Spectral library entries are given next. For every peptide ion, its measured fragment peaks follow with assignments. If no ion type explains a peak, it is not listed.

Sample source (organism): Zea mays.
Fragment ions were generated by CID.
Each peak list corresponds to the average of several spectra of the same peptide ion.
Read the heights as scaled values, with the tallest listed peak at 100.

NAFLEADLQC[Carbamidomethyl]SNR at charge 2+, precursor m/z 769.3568
[333.150,73] "b3"
[446.232,60] "b4"
[536.217,35] "y4"
[558.243,18] "b5-NH3"
[575.280,41] "b5"
[646.313,15] "b6"
[664.272,64] "y5"
[676.810,31] "y11++"
[712.313,16] "y12++"
[760.328,29] "precursor-H2O++"
[760.842,13] "precursor-NH3++"
[761.340,37] "b7"
[777.360,36] "y6"
[874.416,18] "b8"
[892.381,70] "y7"
[963.421,100] "y8"
[1092.458,87] "y9"
[1205.536,45] "y10"
[1352.612,14] "y11"
[1353.610,16] "y11 isotope"
Est. probability: 99%